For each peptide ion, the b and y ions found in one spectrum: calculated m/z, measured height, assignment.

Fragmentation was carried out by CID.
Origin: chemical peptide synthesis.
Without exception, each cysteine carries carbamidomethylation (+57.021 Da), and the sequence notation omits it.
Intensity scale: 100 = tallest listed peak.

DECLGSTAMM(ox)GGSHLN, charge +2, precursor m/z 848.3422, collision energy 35
m/z=1178.4929 abundance=100 ion=y12
m/z=726.3074 abundance=86 ion=y14^2
m/z=862.3546 abundance=57 ion=y8
m/z=584.2787 abundance=52 ion=y6
m/z=933.3917 abundance=50 ion=y9
m/z=782.3154 abundance=42 ion=b15^2
m/z=1034.4393 abundance=42 ion=y10
m/z=731.3141 abundance=35 ion=y7
m/z=1121.4714 abundance=33 ion=y11
m/z=405.1075 abundance=29 ion=b3
m/z=1112.4056 abundance=26 ion=b10
m/z=1291.5769 abundance=23 ion=y13
m/z=834.3298 abundance=22 ion=b8
m/z=575.2130 abundance=21 ion=b5
m/z=518.1915 abundance=15 ion=b4
m/z=662.2450 abundance=15 ion=b6
m/z=965.3703 abundance=12 ion=b9
m/z=527.2573 abundance=11 ion=y5
m/z=470.2358 abundance=10 ion=y4
m/z=1226.4486 abundance=10 ion=b12
m/z=763.2927 abundance=9 ion=b7
m/z=1169.4271 abundance=8 ion=b11
m/z=383.2037 abundance=7 ion=y3
m/z=1313.4806 abundance=7 ion=b13
m/z=646.2921 abundance=6 ion=y13^2
m/z=1450.5396 abundance=6 ion=b14
m/z=1451.6075 abundance=6 ion=y14
m/z=790.8287 abundance=5 ion=y15^2
m/z=245.0768 abundance=2 ion=b2
m/z=246.1448 abundance=2 ion=y2
m/z=431.6809 abundance=2 ion=y8^2
m/z=467.1995 abundance=1 ion=y9^2
m/z=1563.6237 abundance=1 ion=b15
m/z=561.2393 abundance=1 ion=y11^2

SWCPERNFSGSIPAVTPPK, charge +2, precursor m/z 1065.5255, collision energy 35
m/z=1789.8326 abundance=100 ion=b16
m/z=1421.6267 abundance=77 ion=b12
m/z=1688.7849 abundance=42 ion=b15
m/z=709.4243 abundance=36 ion=y7
m/z=341.2183 abundance=33 ion=y3
m/z=442.2660 abundance=14 ion=y4
m/z=1022.0095 abundance=10 ion=y18^2
m/z=735.9068 abundance=10 ion=y14^2
m/z=1589.7166 abundance=8 ion=b14
m/z=848.9545 abundance=7 ion=y16^2
m/z=1308.5426 abundance=7 ion=b11
m/z=966.5618 abundance=6 ion=y10
m/z=930.3887 abundance=5 ion=b7
m/z=822.5084 abundance=4 ion=y8
m/z=1053.5939 abundance=4 ion=y11
m/z=1164.4891 abundance=4 ion=b9
m/z=816.3458 abundance=4 ion=b6
m/z=928.9698 abundance=3 ion=y17^2
m/z=1314.7052 abundance=3 ion=y13
m/z=895.4200 abundance=3 ion=b16^2
m/z=943.9464 abundance=3 ion=b17^2
m/z=1077.4570 abundance=3 ion=b8
m/z=1200.6624 abundance=2 ion=y12
m/z=1221.5106 abundance=2 ion=b10
m/z=992.4727 abundance=2 ion=b18^2
m/z=1696.9017 abundance=2 ion=y16
m/z=909.5404 abundance=2 ion=y9
m/z=1470.8064 abundance=2 ion=y14
m/z=795.3619 abundance=2 ion=b14^2
m/z=541.3344 abundance=2 ion=y5
m/z=1518.6794 abundance=2 ion=b13
m/z=844.8961 abundance=1 ion=b15^2
m/z=612.3715 abundance=1 ion=y6
m/z=711.3170 abundance=1 ion=b12^2
m/z=434.1493 abundance=1 ion=b3
m/z=654.7750 abundance=1 ion=b11^2
m/z=1856.9324 abundance=1 ion=y17
m/z=527.3006 abundance=1 ion=y11^2
m/z=759.8433 abundance=1 ion=b13^2
m/z=660.2446 abundance=1 ion=b5
m/z=800.4281 abundance=1 ion=y15^2
m/z=455.2738 abundance=1 ion=y9^2
m/z=531.2020 abundance=1 ion=b4
m/z=1599.8489 abundance=1 ion=y15
m/z=657.8563 abundance=1 ion=y13^2
m/z=611.2589 abundance=1 ion=b10^2
m/z=1886.8854 abundance=1 ion=b17

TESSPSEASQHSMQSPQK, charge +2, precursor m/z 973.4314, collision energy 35
m/z=771.3543 abundance=100 ion=y14^2
m/z=858.3863 abundance=89 ion=y16^2
m/z=814.8703 abundance=69 ion=y15^2
m/z=1228.5077 abundance=65 ion=b12
m/z=1228.5739 abundance=65 ion=y11
m/z=1157.5367 abundance=65 ion=y10
m/z=805.3873 abundance=56 ion=y7
m/z=942.4462 abundance=56 ion=y8
m/z=718.2890 abundance=31 ion=b7
m/z=718.3552 abundance=31 ion=y6
m/z=1487.6067 abundance=31 ion=b14
m/z=1141.4756 abundance=25 ion=b11
m/z=459.2562 abundance=22 ion=y4
m/z=1541.7013 abundance=21 ion=y14
m/z=1574.6388 abundance=20 ion=b15
m/z=372.2242 abundance=18 ion=y3
m/z=1357.6165 abundance=15 ion=y12
m/z=900.3787 abundance=14 ion=b17^2
m/z=922.9076 abundance=8 ion=y17^2
m/z=1070.5048 abundance=7 ion=y9
m/z=1359.5481 abundance=7 ion=b13
m/z=587.3148 abundance=6 ion=y5
m/z=1444.6486 abundance=5 ion=y13
m/z=744.3070 abundance=3 ion=b14^2
m/z=679.3119 abundance=3 ion=y12^2
m/z=579.2720 abundance=3 ion=y10^2
m/z=1004.4167 abundance=2 ion=b10
m/z=1715.7654 abundance=2 ion=y16
m/z=789.3261 abundance=2 ion=b8
m/z=614.7574 abundance=2 ion=b12^2
m/z=614.7906 abundance=2 ion=y11^2
m/z=1628.7333 abundance=1 ion=y15
m/z=571.2415 abundance=1 ion=b11^2

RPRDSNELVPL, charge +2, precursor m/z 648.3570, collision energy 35
m/z=534.2833 abundance=100 ion=b9^2
m/z=484.7491 abundance=59 ion=b8^2
m/z=582.8096 abundance=41 ion=b10^2
m/z=525.2892 abundance=32 ion=b4
m/z=428.2070 abundance=32 ion=b7^2
m/z=229.1547 abundance=17 ion=y2
m/z=1067.5592 abundance=16 ion=b9
m/z=254.1611 abundance=8 ion=b2
m/z=1042.5527 abundance=7 ion=y9
m/z=612.3212 abundance=4 ion=b5
m/z=968.4908 abundance=4 ion=b8
m/z=1139.6055 abundance=3 ion=y10
m/z=410.2623 abundance=3 ion=b3
m/z=363.6857 abundance=2 ion=b6^2
m/z=328.2231 abundance=2 ion=y3
m/z=855.4067 abundance=1 ion=b7
m/z=771.4247 abundance=1 ion=y7
m/z=521.7800 abundance=1 ion=y9^2
m/z=726.3641 abundance=1 ion=b6
m/z=441.3072 abundance=1 ion=y4
m/z=886.4517 abundance=1 ion=y8
m/z=570.3064 abundance=1 ion=y10^2
m/z=570.3497 abundance=1 ion=y5
m/z=684.3926 abundance=1 ion=y6
m/z=1164.6119 abundance=1 ion=b10

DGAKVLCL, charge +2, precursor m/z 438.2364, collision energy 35
m/z=744.3709 abundance=100 ion=b7
m/z=372.6891 abundance=90 ion=b7^2
m/z=584.3402 abundance=74 ion=b6
m/z=292.1326 abundance=63 ion=y2
m/z=632.3800 abundance=25 ion=y5
m/z=132.1019 abundance=14 ion=y1
m/z=504.2850 abundance=13 ion=y4
m/z=244.0928 abundance=11 ion=b3
m/z=405.2166 abundance=11 ion=y3
m/z=471.2562 abundance=10 ion=b5
m/z=173.0557 abundance=8 ion=b2
m/z=703.4171 abundance=8 ion=y6
m/z=372.1878 abundance=8 ion=b4
m/z=380.7229 abundance=2 ion=y7^2
m/z=352.2122 abundance=1 ion=y6^2
m/z=316.6936 abundance=1 ion=y5^2
m/z=760.4386 abundance=1 ion=y7
m/z=236.1317 abundance=1 ion=b5^2

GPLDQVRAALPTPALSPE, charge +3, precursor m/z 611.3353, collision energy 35
m/z=794.4463 abundance=100 ion=b16^2
m/z=750.9303 abundance=21 ion=b15^2
m/z=245.1132 abundance=18 ion=y2
m/z=511.2511 abundance=14 ion=b5
m/z=511.2931 abundance=14 ion=b10^2
m/z=842.9727 abundance=7 ion=b17^2
m/z=811.4196 abundance=6 ion=y8
m/z=332.1452 abundance=5 ion=y3
m/z=725.4066 abundance=5 ion=y14^2
m/z=559.8195 abundance=4 ion=b11^2
m/z=694.3882 abundance=3 ion=b14^2
m/z=766.4206 abundance=3 ion=b7
m/z=1021.5789 abundance=3 ion=b10
m/z=454.7511 abundance=2 ion=b9^2
m/z=839.4622 abundance=2 ion=y16^2
m/z=661.3774 abundance=2 ion=y13^2
m/z=516.2664 abundance=1 ion=y5
m/z=383.1925 abundance=1 ion=b4
m/z=714.3668 abundance=1 ion=y7
m/z=908.4948 abundance=1 ion=b9
m/z=268.1656 abundance=1 ion=b3
m/z=924.5037 abundance=1 ion=y9
m/z=445.2293 abundance=1 ion=y4
m/z=1066.5779 abundance=1 ion=y11
m/z=837.4577 abundance=1 ion=b8
m/z=782.9201 abundance=1 ion=y15^2
m/z=419.2325 abundance=1 ion=b8^2
m/z=995.5408 abundance=1 ion=y10
m/z=1219.6793 abundance=1 ion=b12
m/z=611.8431 abundance=1 ion=y12^2

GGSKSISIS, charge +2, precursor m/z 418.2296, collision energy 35
m/z=730.4094 abundance=100 ion=b8
m/z=617.3253 abundance=48 ion=b7
m/z=365.7083 abundance=37 ion=b8^2
m/z=530.2933 abundance=29 ion=b6
m/z=219.1339 abundance=24 ion=y2
m/z=306.1660 abundance=13 ion=y3
m/z=389.7189 abundance=10 ion=y8^2
m/z=361.2082 abundance=9 ion=y7^2
m/z=721.4091 abundance=4 ion=y7
m/z=506.2820 abundance=4 ion=y5
m/z=330.1772 abundance=4 ion=b4
m/z=309.1663 abundance=3 ion=b7^2
m/z=634.3770 abundance=2 ion=y6
m/z=202.0822 abundance=1 ion=b3
m/z=317.6921 abundance=1 ion=y6^2
m/z=209.1082 abundance=1 ion=b5^2

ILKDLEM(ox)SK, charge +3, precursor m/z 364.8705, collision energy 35
m/z=490.2601 abundance=100 ion=y8^2
m/z=433.7180 abundance=45 ion=y7^2
m/z=227.1754 abundance=6 ion=b2
m/z=381.1802 abundance=4 ion=y3
m/z=292.1943 abundance=4 ion=b5^2
m/z=147.1128 abundance=3 ion=y1
m/z=738.3339 abundance=3 ion=y6
m/z=583.3813 abundance=3 ion=b5
m/z=470.2973 abundance=3 ion=b4
m/z=312.1571 abundance=2 ion=y5^2
m/z=510.2228 abundance=2 ion=y4
m/z=473.7493 abundance=2 ion=b8^2
m/z=235.6523 abundance=2 ion=b4^2
m/z=430.2333 abundance=2 ion=b7^2
m/z=623.3069 abundance=1 ion=y5
m/z=234.1448 abundance=1 ion=y2
m/z=191.0938 abundance=1 ion=y3^2
m/z=255.6151 abundance=1 ion=y4^2
m/z=712.4240 abundance=1 ion=b6
m/z=178.1388 abundance=1 ion=b3^2
m/z=859.4594 abundance=1 ion=b7

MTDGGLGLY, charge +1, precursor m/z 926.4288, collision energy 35
m/z=745.3549 abundance=100 ion=b8
m/z=575.2494 abundance=16 ion=b6
m/z=632.2708 abundance=14 ion=b7
m/z=465.2708 abundance=7 ion=y4
m/z=694.3406 abundance=6 ion=y7
m/z=579.3137 abundance=5 ion=y6
m/z=795.3883 abundance=2 ion=y8
m/z=522.2922 abundance=2 ion=y5
m/z=462.1653 abundance=2 ion=b5
m/z=352.1867 abundance=1 ion=y3
m/z=348.1224 abundance=1 ion=b3
m/z=295.1652 abundance=1 ion=y2
m/z=405.1439 abundance=1 ion=b4

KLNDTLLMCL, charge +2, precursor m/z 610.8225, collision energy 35
m/z=545.2752 abundance=100 ion=b9^2
m/z=929.5125 abundance=64 ion=b8
m/z=536.2571 abundance=46 ion=y4
m/z=798.4720 abundance=44 ion=b7
m/z=292.1326 abundance=38 ion=y2
m/z=423.1730 abundance=31 ion=y3
m/z=1089.5431 abundance=19 ion=b9
m/z=685.3879 abundance=18 ion=b6
m/z=471.2562 abundance=7 ion=b4
m/z=465.2599 abundance=6 ion=b8^2
m/z=572.3038 abundance=5 ion=b5
m/z=649.3412 abundance=4 ion=y5
m/z=750.3889 abundance=2 ion=y6
m/z=356.2292 abundance=2 ion=b3
m/z=242.1863 abundance=2 ion=b2
m/z=865.4158 abundance=2 ion=y7
m/z=979.4587 abundance=1 ion=y8
m/z=343.1976 abundance=1 ion=b6^2
m/z=399.7396 abundance=1 ion=b7^2
m/z=1092.5427 abundance=1 ion=y9

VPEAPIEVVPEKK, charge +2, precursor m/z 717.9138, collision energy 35
m/z=668.3796 abundance=100 ion=y12^2
m/z=941.5666 abundance=92 ion=y8
m/z=1038.6194 abundance=75 ion=y9
m/z=501.3031 abundance=40 ion=y4
m/z=699.4399 abundance=38 ion=y6
m/z=934.5244 abundance=24 ion=b9
m/z=835.4560 abundance=17 ion=b8
m/z=1109.6565 abundance=17 ion=y10
m/z=600.3715 abundance=14 ion=y5
m/z=1288.7147 abundance=14 ion=b12
m/z=619.8531 abundance=12 ion=y11^2
m/z=397.2082 abundance=11 ion=b4
m/z=555.3319 abundance=11 ion=y10^2
m/z=828.4825 abundance=10 ion=y7
m/z=1160.6198 abundance=10 ion=b11
m/z=275.2078 abundance=9 ion=y2
m/z=1238.6991 abundance=9 ion=y11
m/z=326.1711 abundance=7 ion=b3
m/z=736.3876 abundance=7 ion=b7
m/z=519.8134 abundance=7 ion=y9^2
m/z=607.3450 abundance=5 ion=b6
m/z=494.2609 abundance=5 ion=b5
m/z=404.2504 abundance=3 ion=y3
m/z=471.2870 abundance=2 ion=y8^2
m/z=414.7449 abundance=1 ion=y7^2
m/z=1335.7518 abundance=1 ion=y12
m/z=1031.5771 abundance=1 ion=b10
m/z=350.2236 abundance=1 ion=y6^2

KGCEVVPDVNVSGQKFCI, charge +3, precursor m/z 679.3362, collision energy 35
m/z=599.3002 abundance=100 ion=b11^2
m/z=872.9380 abundance=86 ion=b16^2
m/z=839.4080 abundance=64 ion=y7
m/z=952.9533 abundance=39 ion=b17^2
m/z=549.7661 abundance=37 ion=b10^2
m/z=642.8163 abundance=22 ion=b12^2
m/z=1098.5248 abundance=22 ion=b10
m/z=752.3760 abundance=21 ion=y6
m/z=799.4037 abundance=15 ion=b15^2
m/z=292.1326 abundance=11 ion=y2
m/z=735.3563 abundance=10 ion=b14^2
m/z=567.2960 abundance=9 ion=y4
m/z=954.4531 abundance=8 ion=y17^2
m/z=984.4819 abundance=8 ion=b9
m/z=574.2654 abundance=6 ion=b5
m/z=671.3270 abundance=6 ion=b13^2
m/z=526.7633 abundance=6 ion=y9^2
m/z=633.8110 abundance=6 ion=y11^2
m/z=673.3338 abundance=6 ion=b6
m/z=469.7419 abundance=5 ion=y8^2
m/z=938.4764 abundance=5 ion=y8
m/z=420.2076 abundance=5 ion=y7^2
m/z=885.4135 abundance=4 ion=b8
m/z=439.2010 abundance=4 ion=y3
m/z=492.7446 abundance=4 ion=b9^2
m/z=695.3545 abundance=4 ion=y5
m/z=576.2975 abundance=3 ion=y10^2
m/z=443.2104 abundance=3 ion=b8^2
m/z=781.4058 abundance=3 ion=y14^2
m/z=770.3865 abundance=3 ion=b7
m/z=731.8716 abundance=2 ion=y13^2
m/z=1197.5933 abundance=2 ion=b11
m/z=1052.5193 abundance=2 ion=y9
m/z=475.1969 abundance=1 ion=b4
m/z=337.1705 abundance=1 ion=b6^2
m/z=284.1516 abundance=1 ion=y4^2
m/z=348.1809 abundance=1 ion=y5^2
m/z=346.1544 abundance=1 ion=b3
m/z=682.3373 abundance=1 ion=y12^2
m/z=1363.6675 abundance=1 ion=y12
m/z=1151.5878 abundance=1 ion=y10
m/z=238.1021 abundance=1 ion=b4^2
m/z=1266.6147 abundance=1 ion=y11
m/z=1469.7053 abundance=1 ion=b14
m/z=186.1237 abundance=1 ion=b2

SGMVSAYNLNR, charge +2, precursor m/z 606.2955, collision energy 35
m/z=837.4213 abundance=100 ion=y7
m/z=679.3522 abundance=50 ion=y5
m/z=750.3893 abundance=27 ion=y6
m/z=516.2889 abundance=25 ion=y4
m/z=375.1697 abundance=25 ion=b4
m/z=936.4897 abundance=21 ion=y8
m/z=276.1013 abundance=18 ion=b3
m/z=533.2388 abundance=15 ion=b6
m/z=534.2687 abundance=11 ion=y9^2
m/z=696.3021 abundance=10 ion=b7
m/z=462.2017 abundance=9 ion=b5
m/z=468.7485 abundance=8 ion=y8^2
m/z=289.1619 abundance=8 ion=y2
m/z=923.4291 abundance=8 ion=b9
m/z=402.2459 abundance=8 ion=y3
m/z=1037.4720 abundance=4 ion=b10
m/z=810.3451 abundance=3 ion=b8
m/z=562.7795 abundance=1 ion=y10^2
m/z=175.1190 abundance=1 ion=y1
m/z=1067.5303 abundance=1 ion=y9
m/z=340.1797 abundance=1 ion=y5^2
m/z=1124.5518 abundance=1 ion=y10